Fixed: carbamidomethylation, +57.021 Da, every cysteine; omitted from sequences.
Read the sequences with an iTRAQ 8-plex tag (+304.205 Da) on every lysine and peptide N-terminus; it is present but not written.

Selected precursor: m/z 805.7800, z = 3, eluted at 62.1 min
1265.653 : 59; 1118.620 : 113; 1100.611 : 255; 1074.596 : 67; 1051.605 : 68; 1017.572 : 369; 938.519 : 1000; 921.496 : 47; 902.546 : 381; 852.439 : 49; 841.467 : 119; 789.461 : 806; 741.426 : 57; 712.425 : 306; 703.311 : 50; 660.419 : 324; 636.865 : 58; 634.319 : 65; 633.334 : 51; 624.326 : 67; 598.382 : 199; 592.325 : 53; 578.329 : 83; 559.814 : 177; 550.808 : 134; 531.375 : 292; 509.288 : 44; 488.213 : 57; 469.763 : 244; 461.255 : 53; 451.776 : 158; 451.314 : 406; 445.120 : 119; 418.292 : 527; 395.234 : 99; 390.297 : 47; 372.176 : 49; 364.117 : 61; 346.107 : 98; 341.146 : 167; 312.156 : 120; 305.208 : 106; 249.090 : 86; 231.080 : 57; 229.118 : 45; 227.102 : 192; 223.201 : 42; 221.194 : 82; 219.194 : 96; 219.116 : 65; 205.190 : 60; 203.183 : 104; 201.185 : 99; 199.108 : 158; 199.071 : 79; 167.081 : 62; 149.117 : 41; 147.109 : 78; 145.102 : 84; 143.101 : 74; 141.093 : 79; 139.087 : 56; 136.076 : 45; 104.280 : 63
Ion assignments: y1 +K 451.314; y2 +F 598.382; y3 +N 712.425; y4 +E 841.467; y5 +P 938.519; y5++ 469.763; y6 +L 1051.605; b1 +I 418.292; b2 +L 531.375; b3 +E 660.419; b4 +E 789.461; b5 +I 902.546; b6 +D 1017.572; b7 +T 1118.620; b8 +M[Oxidation] 1265.653; y5-NH3 921.496; y5-NH3++ 461.255; b7-H2O 1100.611; a1 390.297; internal PE-CO 199.108; internal PE 227.102; internal ID 229.118; internal TM[Oxidation]-H2O 231.080; internal TM[Oxidation] 249.090; internal PEN 341.146; internal DTM[Oxidation]-H2O 346.107; internal DTM[Oxidation] 364.117; internal LEE 372.176; internal PENF 488.213; cleaved tag 305.208
Best candidate: ILEEIDTM[Oxidation]VLPENFK
ID confidence: 0.99
Theoretical neutral mass: 2414.3228 Da | Matched intensity: 72% | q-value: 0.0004 | Order not fixed by the main ion series: none

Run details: Sample source (organism): Rattus rattus. Recorded for this sample: material: INS-1E insulinoma cells; strain: INS-1E. Protein cleavage by trypsin. Tandem mass spectra were obtained on LTQ Orbitrap Velos by means of HCD fragmentation.